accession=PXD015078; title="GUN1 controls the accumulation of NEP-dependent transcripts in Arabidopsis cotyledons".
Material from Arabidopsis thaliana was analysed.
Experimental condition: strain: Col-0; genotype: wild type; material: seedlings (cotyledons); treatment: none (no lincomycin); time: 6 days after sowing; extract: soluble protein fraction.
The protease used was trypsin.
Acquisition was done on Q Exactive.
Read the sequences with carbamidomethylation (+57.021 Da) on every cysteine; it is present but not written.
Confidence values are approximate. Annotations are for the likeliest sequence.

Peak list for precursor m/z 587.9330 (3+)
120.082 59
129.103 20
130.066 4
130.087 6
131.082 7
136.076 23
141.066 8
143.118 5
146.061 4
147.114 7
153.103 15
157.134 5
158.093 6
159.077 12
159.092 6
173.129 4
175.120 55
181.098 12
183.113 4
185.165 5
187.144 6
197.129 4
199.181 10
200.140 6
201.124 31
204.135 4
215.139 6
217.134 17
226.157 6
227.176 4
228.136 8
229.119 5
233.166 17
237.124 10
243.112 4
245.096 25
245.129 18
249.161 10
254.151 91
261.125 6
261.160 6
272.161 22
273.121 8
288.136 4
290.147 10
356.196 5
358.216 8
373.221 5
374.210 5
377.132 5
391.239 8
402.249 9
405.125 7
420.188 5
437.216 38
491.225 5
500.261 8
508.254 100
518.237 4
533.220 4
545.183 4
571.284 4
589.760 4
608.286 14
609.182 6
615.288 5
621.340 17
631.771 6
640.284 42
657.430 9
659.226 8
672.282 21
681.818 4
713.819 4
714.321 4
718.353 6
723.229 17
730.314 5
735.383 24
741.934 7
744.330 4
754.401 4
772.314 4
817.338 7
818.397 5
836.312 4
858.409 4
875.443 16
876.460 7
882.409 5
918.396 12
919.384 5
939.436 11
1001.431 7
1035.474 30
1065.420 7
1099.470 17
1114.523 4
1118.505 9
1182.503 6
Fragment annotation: 175.120 is y1 +R, 290.147 is y2 +D, 437.216 is y3 +F, 508.254 is y4 +A, 621.340 is y5 +L, 735.383 is y6 +N, 882.409 is y7 +M(+15.99), 939.436 is y8 +G, 1099.470 is y9 +C, 672.282 is y11(2+) +PM(+15.99), 159.077 is b2 +GT, 272.161 is b3 +L, 158.093 is y1-NH3, 273.121 is y2-NH3, 420.188 is y3-NH3, 491.225 is y4-NH3, 718.353 is y6-NH3, 875.443 is y8-CH4SO, 1035.474 is y9-CH4SO, 1182.503 is y10-CH4SO, 640.284 is y11-CH4SO(2+), 141.066 is b2-H2O, 254.151 is b3-H2O, 131.082 is a2, 187.144 is int. TL-CO, 197.129 is int. TL-H2O, 200.140 is int. NL-CO, 215.139 is int. TL, 217.134 is int. FP-CO, 228.136 is int. NL, 233.166 is int. LF-CO, 245.096 is int. PM(+15.99), 245.129 is int. FP, 261.160 is int. LF, 358.216 is int. LFP, 405.125 is int. PM(+15.99)C, 609.182 is int. PM(+15.99)CGM(+15.99), 723.229 is int. PM(+15.99)CGM(+15.99)N, 120.082 is immonium F
Likeliest peptide: GTLFPM(+15.99)CGM(+15.99)NLAFDR
Match confidence: very strong
Other possibilities: n/a
Molecular formula: C75H116N20O23S3
Calculated monoisotopic mass: 1760.7684 Da
Precursor mass error: +5.0 ppm
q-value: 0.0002
Order taken from the database: G1-T2, P5-M6